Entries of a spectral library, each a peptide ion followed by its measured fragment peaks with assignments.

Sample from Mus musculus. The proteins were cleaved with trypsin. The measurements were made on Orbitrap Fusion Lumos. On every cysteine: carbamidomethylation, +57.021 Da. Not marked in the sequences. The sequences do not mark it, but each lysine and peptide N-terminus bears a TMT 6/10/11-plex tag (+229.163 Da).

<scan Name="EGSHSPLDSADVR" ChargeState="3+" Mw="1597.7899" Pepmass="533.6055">
<mzs>274.1875 306.6690 503.2668 175.1190 872.4478 547.2842 320.6667 612.3303 475.2718 230.1703 305.1135 775.3948 662.3112 364.1825 376.2759 183.1492 640.3257 416.2346 341.1800 485.2564 490.3191 350.1853 389.7067 287.1029 959.4777 326.1718 162.0915 359.2131 699.3610 185.0921 727.3572 355.1776 605.3458 158.0925 259.1079 297.6637 517.7595 412.7097 709.3458 239.0950 157.0975 221.0845 257.1612 331.2182 225.0429 333.1084 460.2468 211.1445 136.0757 277.1183 178.3017 446.2478 403.7039 274.1035 502.2824 397.7033 505.3180 503.2924 350.1346 389.1309 599.2661 246.1563 173.1285 272.1718</mzs>
<intensities>100 58 56 31 26 24 22 21 20 20 20 20 18 16 16 15 14 13 11 10 10 9 9 8 8 8 8 8 8 7 7 7 7 7 7 6 6 6 6 6 6 5 5 5 5 5 5 5 4 4 4 4 4 4 4 4 4 4 4 4 3 3 3 3</intensities>
<ion>"y2" "" "b3" "y1" "y8" "y5" "b4^2" "a4" "a3" "tag ion" "" "y7" "y6" "b5^2" "" "internal PL-CO" "b4" "b2" "" "b3-H2O" "" "" "" "" "y9" "internal PLD" "" "b1" "a5" "internal SP" "b5" "b5-H2O^2" "" "y1-NH3" "" "" "b8-H2O^2" "b6^2" "b5-H2O" "" "internal SP-CO" "" "y2-NH3" "a1" "" "" "y4" "internal PL" "" "" "" "" "b6-H2O^2" "internal DSA" "" "" "" "" "" "internal DSAD" "internal PLDSAD" "" "" ""</ion>
</scan>
Match probability: 0.99

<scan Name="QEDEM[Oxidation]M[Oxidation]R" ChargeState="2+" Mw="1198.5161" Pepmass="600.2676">
<mzs>304.1623 175.1193 536.2681 832.3358 568.2491 505.2290 230.1707 602.2996 583.2847 384.1884 158.0928 631.2694 525.2311 731.3423 477.2340 227.1032 287.1359 978.3651 914.4017 717.3092 470.2365 981.3724 390.2018 917.4097 746.2983 760.3525 703.3473 269.1251 157.1088 916.4091 419.1894 523.2592 493.2495 977.3655 226.1190 913.4023 362.2069 588.2668 814.3795 199.1083 487.2730 244.1297 286.1523 341.1948 229.1301 341.1818 433.2430 689.3121 560.7559 241.1300 159.1004 213.0873 402.1628 272.1721 843.4080 958.4368 430.2509 663.2971 313.1145 548.2317 173.1498 420.2117 530.2214 401.2143</mzs>
<intensities>100 77 55 44 33 24 23 18 17 17 17 13 11 11 11 10 9 9 9 9 8 8 7 7 6 6 6 6 6 6 6 6 5 5 5 5 5 5 5 4 4 4 4 4 4 4 4 4 4 4 4 4 3 3 3 3 3 3 3 3 3 3 3 3</intensities>
<ion>"" "y1" "" "" "" "" "tag ion" "b3" "" "" "y1-NH3" "" "" "b4" "" "" "" "" "" "" "b2-NH3" "" "" "" "" "" "a4" "" "y1-H2O" "" "" "" "" "" "" "" "" "" "b5-CH4SO" "" "b2" "" "" "" "" "" "" "" "" "" "" "" "" "" "" "" "" "" "" "" "" "" "" ""</ion>
</scan>
Match probability: 0.95

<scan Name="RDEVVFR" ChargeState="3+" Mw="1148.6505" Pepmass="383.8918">
<mzs>120.0811 175.1193 315.6746 215.1608 484.2722 251.1531 301.6771 421.2563 158.0927 322.1880 305.1613 230.1706 354.1567 190.0978 122.0716 255.1456 613.3147 193.6397 351.2112 602.3488 219.1496 520.3247 382.1516 207.0879 585.3193 140.0822 272.1722 400.7454 590.3492 365.2089 764.3934 369.2455 364.7169 630.3408 376.2769 245.0773 468.2440 412.2872 326.1621 247.1971 649.3674 533.3271 344.2502 179.0932 370.2080 172.6288 150.0665 198.6263 136.0760 729.4088 341.2506 589.3455 179.6422 467.2403 260.1585 136.0872 212.1398 262.1556 336.1458 201.1236 171.1494 601.3452 229.1865 229.1187</mzs>
<intensities>100 97 65 59 57 46 44 42 40 40 35 34 31 29 27 26 26 22 21 16 16 16 13 13 13 13 12 12 11 11 11 10 10 10 10 10 10 9 9 9 9 9 8 8 8 8 7 7 6 6 6 6 6 6 6 5 5 5 5 5 5 5 5 4</intensities>
<ion>"Imm-F" "y1" "b3^2" "" "b2-NH3" "b2^2" "" "y3" "y1-NH3" "y2" "y2-NH3" "tag ion" "" "" "" "" "b3-NH3" "b1^2" "" "a3" "" "y4" "" "" "" "" "" "" "" "b4^2" "y6" "" "" "b3" "" "internal DE" "" "" "" "" "y5" "" "" "" "" "" "" "" "" "b4" "" "" "" "" "" "" "" "" "" "internal EV-CO" "" "" "" "internal EV"</ion>
</scan>
Match probability: 0.99

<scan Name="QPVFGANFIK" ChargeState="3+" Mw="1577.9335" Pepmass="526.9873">
<mzs>376.2769 358.2299 120.0811 489.3612 554.3514 230.1708 758.4415 263.6818 248.1814 701.4203 636.4299 330.2349 567.2648 943.5219 829.4791 455.2827 456.3394 473.3297 652.3544 234.1243 205.0977 326.6809 169.1340 343.2553 750.4730 210.1242 673.4252 801.4835 379.2489 238.1192 277.6794 433.2983 680.3493 186.0878 613.6634 603.3744 205.6342 753.9064 233.1655 173.1289 262.1201 176.1601 217.0977 173.1501 575.3204 315.2603 284.1361 175.1194 197.1290 243.1094 703.3540 458.2408 733.4468 390.1785 539.2700 288.1351 345.1569 359.2502 331.2550 401.2193 386.2609 188.1601 277.1414 247.1975</mzs>
<intensities>100 76 76 52 44 41 28 25 20 14 14 13 12 11 10 10 9 9 9 8 8 7 7 6 6 5 5 5 5 5 4 4 4 4 4 4 4 4 4 4 3 3 3 3 3 3 3 3 3 3 3 3 3 3 3 3 3 3 3 2 2 2 2 2</intensities>
<ion>"y1" "b1" "Imm-F" "y2" "b3" "tag ion" "b5" "" "" "b4" "y3" "a1" "" "b7" "b6" "b2" "" "" "" "internal NF-CO" "internal FG" "" "internal PV-CO" "" "y4" "" "a4" "a6" "" "" "" "" "" "internal AN" "" "" "" "" "" "" "internal NF" "" "" "" "" "" "" "" "internal PV" "internal GAN" "" "" "y4-NH3" "internal FGAN" "" "" "" "y1-NH3" "" "internal PVFG" "" "" "" ""</ion>
</scan>
Match probability: 0.99

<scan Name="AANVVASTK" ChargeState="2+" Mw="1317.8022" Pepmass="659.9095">
<mzs>230.1707 432.2571 175.1193 317.2030 1161.6272 585.3577 486.2885 534.2552 388.2401 316.1510 931.5225 360.2452 289.2078 681.3237 215.1143 653.3288 816.3915 301.2079 158.0927 1192.5945 635.3935 298.1403 845.4575 506.2601 584.3619 844.3868 376.2765 557.3623 684.4248 188.1600 229.1186 564.3561 273.2130 248.1813 734.4611 176.1600 372.2454 1191.5917 1190.5876 173.1499 1090.5928 755.4627 1002.5587 1160.6284 972.4439 1089.5895 136.0759 201.1238 173.1287 169.1339 383.2301 477.3233 159.1131 344.1935 257.1614 758.4244 186.1534 735.4007 1143.6130 284.1610 120.0812 203.1579 671.3929 187.1081</mzs>
<intensities>100 57 51 43 24 22 22 21 21 21 19 18 16 16 15 15 15 15 14 14 14 14 13 13 13 13 12 11 11 11 10 10 10 10 9 9 9 8 8 8 7 7 7 7 7 7 7 7 7 7 7 6 6 6 6 6 6 6 6 6 6 5 5 5</intensities>
<ion>"tag ion" "" "" "" "" "b4" "b3" "" "" "" "" "" "" "" "" "" "" "b1" "" "" "y4" "" "" "" "" "" "y1" "a4" "b5" "" "" "y3" "a1" "" "y5" "" "b2" "" "" "" "" "b6" "" "" "" "" "" "" "" "" "" "y2" "" "" "" "" "" "" "" "" "" "" "" ""</ion>
</scan>
Match probability: 0.99